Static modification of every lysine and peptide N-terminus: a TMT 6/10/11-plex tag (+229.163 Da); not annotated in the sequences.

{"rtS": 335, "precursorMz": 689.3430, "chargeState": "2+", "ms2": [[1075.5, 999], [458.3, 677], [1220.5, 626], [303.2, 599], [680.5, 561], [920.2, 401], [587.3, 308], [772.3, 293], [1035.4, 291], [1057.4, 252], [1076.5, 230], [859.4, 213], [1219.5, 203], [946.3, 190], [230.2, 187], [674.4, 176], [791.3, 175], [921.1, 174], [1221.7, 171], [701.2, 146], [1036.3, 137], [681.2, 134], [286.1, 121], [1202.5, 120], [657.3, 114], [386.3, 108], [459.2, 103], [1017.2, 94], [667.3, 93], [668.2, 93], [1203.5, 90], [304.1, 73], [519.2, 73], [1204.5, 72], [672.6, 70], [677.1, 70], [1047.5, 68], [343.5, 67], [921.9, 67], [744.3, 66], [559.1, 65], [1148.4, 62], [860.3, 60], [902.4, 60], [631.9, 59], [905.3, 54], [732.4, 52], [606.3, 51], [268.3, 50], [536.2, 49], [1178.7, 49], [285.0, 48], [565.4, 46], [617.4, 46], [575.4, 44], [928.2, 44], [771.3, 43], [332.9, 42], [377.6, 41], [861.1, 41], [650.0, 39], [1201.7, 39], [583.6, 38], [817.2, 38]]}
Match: IDENASSEQR 0.99
Monoisotopic mass: 1376.6735 Da
Mass error: -1.5 ppm
Matched intensity: 63%
Cleavages seen: 8 of 9
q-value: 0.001
Species: Homo sapiens
Precursor neutral mass: 1376.671 Da
Annotated peaks:
m/z 286.1: y2-NH3
m/z 303.2: y2
m/z 458.3: b2
m/z 459.2: b2 isotope
m/z 519.2: y4
m/z 587.3: b3
m/z 606.3: y5
m/z 680.5: parent-H2O(2+)
m/z 701.2: b4
m/z 744.3: a5
m/z 772.3: b5
m/z 791.3: y7
m/z 859.4: b6
m/z 860.3: b6 isotope
m/z 902.4: y8-H2O
m/z 920.2: y8
m/z 921.1: y8 isotope
m/z 946.3: b7
m/z 1035.4: y9
m/z 1036.3: y9 isotope
m/z 1047.5: a8
m/z 1057.4: b8-H2O
m/z 1075.5: b8
m/z 1076.5: b8 isotope

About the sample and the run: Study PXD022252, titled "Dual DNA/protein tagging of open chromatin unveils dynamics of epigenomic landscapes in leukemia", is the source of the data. Sample origin: Homo sapiens. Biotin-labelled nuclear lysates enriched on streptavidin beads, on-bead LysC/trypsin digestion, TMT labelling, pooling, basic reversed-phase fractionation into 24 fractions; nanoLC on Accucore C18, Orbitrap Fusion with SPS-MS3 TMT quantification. The sample: material: nuclear lysate; extract: streptavidin enrichment of biotin-tagged chromatin proteins. The peptides come from proteins digested with trypsin. Run on LTQ Orbitrap, fragmented with CID. MS2 resolution: low (0.5 m/z tolerance).